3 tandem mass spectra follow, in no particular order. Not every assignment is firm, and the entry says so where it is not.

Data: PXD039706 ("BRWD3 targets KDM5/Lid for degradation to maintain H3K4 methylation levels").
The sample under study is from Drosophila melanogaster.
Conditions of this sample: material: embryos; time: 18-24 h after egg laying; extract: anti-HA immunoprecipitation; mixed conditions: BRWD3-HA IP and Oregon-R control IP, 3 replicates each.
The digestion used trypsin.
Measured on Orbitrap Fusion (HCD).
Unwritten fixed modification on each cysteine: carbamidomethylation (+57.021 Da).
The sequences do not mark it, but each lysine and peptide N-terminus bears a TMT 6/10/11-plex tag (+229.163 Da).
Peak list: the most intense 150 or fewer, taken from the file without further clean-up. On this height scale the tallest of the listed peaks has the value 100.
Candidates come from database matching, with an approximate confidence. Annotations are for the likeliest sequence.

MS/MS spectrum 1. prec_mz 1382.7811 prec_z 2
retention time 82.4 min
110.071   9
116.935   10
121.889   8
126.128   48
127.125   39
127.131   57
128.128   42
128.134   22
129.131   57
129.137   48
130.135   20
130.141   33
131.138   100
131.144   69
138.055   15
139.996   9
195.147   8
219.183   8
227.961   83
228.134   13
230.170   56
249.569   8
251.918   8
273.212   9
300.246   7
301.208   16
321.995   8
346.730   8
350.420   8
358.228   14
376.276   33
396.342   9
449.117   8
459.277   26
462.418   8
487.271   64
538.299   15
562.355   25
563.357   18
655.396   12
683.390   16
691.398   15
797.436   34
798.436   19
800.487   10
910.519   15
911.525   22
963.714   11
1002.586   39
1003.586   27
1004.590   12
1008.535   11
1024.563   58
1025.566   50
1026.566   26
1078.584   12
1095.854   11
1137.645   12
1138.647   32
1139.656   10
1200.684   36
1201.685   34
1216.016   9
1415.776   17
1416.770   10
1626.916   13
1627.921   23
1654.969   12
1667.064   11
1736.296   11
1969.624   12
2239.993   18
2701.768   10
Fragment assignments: 376.276 y1 +K, 562.355 y2 +W, 691.398 y3 +E, 1002.586 y6 +PTI, 1200.684 y8 +PT, 1415.776 y11 +SGA, 1138.647 y19^2, 301.208 b1 +A, 358.228 b2 +G, 487.271 b3 +E, 683.390 b5 +PV, 797.436 b6 +N, 910.519 b7 +L, 1024.563 b8 +N, 1137.645 b9 +I, 273.212 a1, 459.277 a3, 655.396 a5, 228.134 internal NL, 538.299 internal PVNLN, 230.170 cleaved tag, 126.128 reporter ion, 127.125 reporter ion, 127.131 reporter ion, 128.128 reporter ion, 128.134 reporter ion, 129.131 reporter ion, 129.137 reporter ion, 130.135 reporter ion, 130.141 reporter ion, 131.138 reporter ion, 131.144 reporter ion, 563.357 y2 13C, 798.436 b6 13C, 911.525 b7 13C, 1003.586 y6 13C, 1004.590 y6 13C2, 1025.566 b8 13C, 1026.566 b8 13C2, 1201.685 y8 13C, 1416.770 y11 13C
Likeliest peptide: AGEPVNLNIPISGAPTPTIEWK selected as M+2, probability 0.99
Order taken from the database: P4-V5, P10-I11, S12-A14, P15-T16, P17-I19

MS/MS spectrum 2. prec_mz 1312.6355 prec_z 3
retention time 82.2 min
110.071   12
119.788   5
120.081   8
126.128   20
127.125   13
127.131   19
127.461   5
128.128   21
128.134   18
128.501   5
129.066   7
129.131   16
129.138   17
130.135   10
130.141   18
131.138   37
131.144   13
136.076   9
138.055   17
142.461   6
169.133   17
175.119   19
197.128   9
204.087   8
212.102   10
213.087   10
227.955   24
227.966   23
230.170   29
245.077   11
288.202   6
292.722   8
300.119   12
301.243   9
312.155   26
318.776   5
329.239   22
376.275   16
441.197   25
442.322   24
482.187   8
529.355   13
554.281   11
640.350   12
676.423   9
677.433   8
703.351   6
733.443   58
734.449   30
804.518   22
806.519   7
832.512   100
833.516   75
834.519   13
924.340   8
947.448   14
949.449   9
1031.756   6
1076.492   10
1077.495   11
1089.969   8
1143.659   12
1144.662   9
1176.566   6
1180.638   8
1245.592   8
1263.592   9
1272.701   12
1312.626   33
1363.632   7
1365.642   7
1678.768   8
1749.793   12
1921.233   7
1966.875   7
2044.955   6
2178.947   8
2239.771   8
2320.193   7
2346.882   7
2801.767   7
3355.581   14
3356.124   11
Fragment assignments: 175.119 y1 +R, 288.202 y2 +L, 640.350 y6, 947.448 y8 +FC, 1076.492 y9 +E, 1363.632 y12 +TSV, 329.239 b1 +V, 442.322 b2 +I, 529.355 b3 +S, 676.423 b4 +F, 733.443 b5 +G, 832.512 b6 +V, 1143.659 b9 +PVD, 1272.701 b10 +E, 301.243 a1, 804.518 a6, 129.066 internal AG, 169.133 internal VP-CO, 197.128 internal VP, 212.102 internal NP, 213.087 internal PD, 245.077 internal DE, 300.119 internal PDS, 312.155 internal PVD, 441.197 internal PVDE, 554.281 internal PVDEL, 110.071 immonium H, 120.081 immonium F, 230.170 cleaved tag, 126.128 reporter ion, 127.125 reporter ion, 127.131 reporter ion, 128.128 reporter ion, 128.134 reporter ion, 129.131 reporter ion, 129.138 reporter ion, 130.135 reporter ion, 130.141 reporter ion, 131.138 reporter ion, 131.144 reporter ion, 734.449 b5 13C, 833.516 b6 13C, 834.519 b6 13C2, 1077.495 y9 13C, 1144.662 b9 13C
Likeliest peptide: VISFGVPVDELEQNPDSEAGEQTSVEFCGGTHLR selected as M+3, probability 0.80; or VISFGVPVDELEQNPDSEAGEQ[Deamidated]TSVEFCGGTHLR selected as M+2, probability 0.10

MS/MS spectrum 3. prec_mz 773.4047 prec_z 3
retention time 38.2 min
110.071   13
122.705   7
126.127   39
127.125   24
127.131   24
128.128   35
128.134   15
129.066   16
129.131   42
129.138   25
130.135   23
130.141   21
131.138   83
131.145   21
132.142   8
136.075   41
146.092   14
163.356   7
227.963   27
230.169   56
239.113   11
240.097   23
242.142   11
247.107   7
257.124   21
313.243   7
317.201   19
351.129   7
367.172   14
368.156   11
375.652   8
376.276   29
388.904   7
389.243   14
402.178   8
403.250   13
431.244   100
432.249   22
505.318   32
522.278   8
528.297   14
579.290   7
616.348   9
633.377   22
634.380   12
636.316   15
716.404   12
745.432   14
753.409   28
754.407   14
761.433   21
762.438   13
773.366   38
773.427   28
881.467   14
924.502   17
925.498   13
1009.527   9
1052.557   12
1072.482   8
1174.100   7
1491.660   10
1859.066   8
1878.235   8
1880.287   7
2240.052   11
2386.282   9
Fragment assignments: 376.276 y1 +K, 505.318 y2 +E, 633.377 y3 +Q, 761.433 y4 +Q, 924.502 y5 +Y, 1052.557 y6 +Q, 317.201 b1 +S, 431.244 b2 +N, 528.297 b3 +P, 753.409 b5 +PQ, 881.467 b6 +Q, 1009.527 b7 +Q, 616.348 y3-NH3, 403.250 a2, 257.124 internal QQ, 579.290 internal PPQQQ, 136.075 immonium Y, 230.169 cleaved tag, 126.127 reporter ion, 127.125 reporter ion, 127.131 reporter ion, 128.128 reporter ion, 128.134 reporter ion, 129.131 reporter ion, 129.138 reporter ion, 130.135 reporter ion, 130.141 reporter ion, 131.138 reporter ion, 131.145 reporter ion, 132.142 reporter ion 13C, 432.249 b2 13C, 634.380 y3 13C, 754.407 b5 13C, 762.438 y4 13C, 925.498 y5 13C
Likeliest peptide: SNPPQQQQQQYQQEK selected as M+1, probability 0.99
Order taken from the database: P4-Q5